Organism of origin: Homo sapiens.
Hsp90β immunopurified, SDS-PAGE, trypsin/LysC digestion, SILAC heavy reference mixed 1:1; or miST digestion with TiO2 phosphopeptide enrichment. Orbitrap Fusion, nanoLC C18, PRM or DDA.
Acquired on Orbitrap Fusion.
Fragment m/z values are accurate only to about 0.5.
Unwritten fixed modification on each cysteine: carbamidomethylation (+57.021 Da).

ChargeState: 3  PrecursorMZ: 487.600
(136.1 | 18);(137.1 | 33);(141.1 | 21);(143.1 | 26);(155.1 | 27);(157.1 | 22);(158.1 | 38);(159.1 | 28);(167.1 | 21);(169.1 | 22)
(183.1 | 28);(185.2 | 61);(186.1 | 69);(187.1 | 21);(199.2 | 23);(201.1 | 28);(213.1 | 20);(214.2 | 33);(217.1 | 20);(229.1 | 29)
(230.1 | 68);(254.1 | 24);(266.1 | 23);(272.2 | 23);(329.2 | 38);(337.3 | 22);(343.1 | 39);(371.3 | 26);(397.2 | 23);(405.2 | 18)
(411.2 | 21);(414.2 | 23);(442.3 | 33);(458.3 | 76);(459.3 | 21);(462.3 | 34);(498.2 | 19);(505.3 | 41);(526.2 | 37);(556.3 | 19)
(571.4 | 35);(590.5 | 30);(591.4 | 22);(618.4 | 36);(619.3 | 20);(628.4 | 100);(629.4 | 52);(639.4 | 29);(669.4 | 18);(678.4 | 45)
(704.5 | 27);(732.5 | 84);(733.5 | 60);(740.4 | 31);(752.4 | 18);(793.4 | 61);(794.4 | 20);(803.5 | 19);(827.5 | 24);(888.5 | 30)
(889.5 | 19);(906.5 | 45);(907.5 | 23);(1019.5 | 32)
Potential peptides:
1) LDNVLLDSEGHIK(+8.01), very high
Modified residues: a heavy SILAC label on K13
Theoretical neutral mass: 1459.7762 Da
Intensity explained: 28%
Protein: Protein kinase C iota type (PRKCI, P41743)
Location: 381-393
Protein's organism: Homo sapiens
Ion assignments: 137.1 -> y1-H2O; 155.1 -> y1; 201.1 -> a2; 229.1 -> b2; 343.1 -> b3; 397.2 -> y7++; 405.2 -> y3; 414.2 -> a4; 442.3 -> b4; 462.3 -> y4; 591.4 -> y5; 678.4 -> y6; 793.4 -> y7; 794.4 -> y7 iso1; 888.5 -> y8-H2O; 889.5 -> y8-H2O iso1; 906.5 -> y8; 907.5 -> y8 iso1; 1019.5 -> y9